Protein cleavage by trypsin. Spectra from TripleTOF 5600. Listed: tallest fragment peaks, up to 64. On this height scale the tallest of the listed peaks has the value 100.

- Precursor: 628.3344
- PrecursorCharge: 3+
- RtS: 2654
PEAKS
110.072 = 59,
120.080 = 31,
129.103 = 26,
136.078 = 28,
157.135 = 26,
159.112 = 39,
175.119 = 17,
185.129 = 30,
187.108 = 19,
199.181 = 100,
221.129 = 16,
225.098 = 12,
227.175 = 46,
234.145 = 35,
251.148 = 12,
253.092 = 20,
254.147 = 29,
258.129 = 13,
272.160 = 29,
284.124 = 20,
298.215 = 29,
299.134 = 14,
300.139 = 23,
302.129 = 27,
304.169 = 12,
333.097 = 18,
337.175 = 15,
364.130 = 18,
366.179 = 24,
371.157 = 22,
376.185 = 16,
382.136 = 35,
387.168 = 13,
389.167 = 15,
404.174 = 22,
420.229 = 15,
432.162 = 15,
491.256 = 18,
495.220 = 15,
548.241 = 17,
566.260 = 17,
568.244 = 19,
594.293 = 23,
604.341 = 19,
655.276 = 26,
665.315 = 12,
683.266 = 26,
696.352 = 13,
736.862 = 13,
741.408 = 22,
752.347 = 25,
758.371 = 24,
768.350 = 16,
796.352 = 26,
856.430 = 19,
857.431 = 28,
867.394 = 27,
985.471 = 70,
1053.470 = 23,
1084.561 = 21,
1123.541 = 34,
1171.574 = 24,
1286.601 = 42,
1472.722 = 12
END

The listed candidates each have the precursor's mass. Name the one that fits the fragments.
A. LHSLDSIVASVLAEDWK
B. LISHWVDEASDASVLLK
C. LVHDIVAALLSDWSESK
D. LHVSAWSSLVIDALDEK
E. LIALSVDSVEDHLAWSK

E, LIALSVDSVEDHLAWSK. Matches (b and y ions) = 1 for A, 1 for B, 1 for C, 2 for D and 14 for E.

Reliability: 0.99
What each peak is:
mz,ion
234.145,y2
420.229,y3
491.256,y4
604.341,y5
741.408,y6
856.430,y7
985.471,y8
1084.561,y9
1171.574,y10
1286.601,y11
1472.722,y13
736.862,y13²⁺
227.175,b2
298.215,b3
129.103,y1-H2O
199.181,a2
272.160,int(ALS)
366.179,int(DHL)
382.136,int(EDH)
389.167,int(SVDS)
495.220,int(EDHL)
110.072,H immonium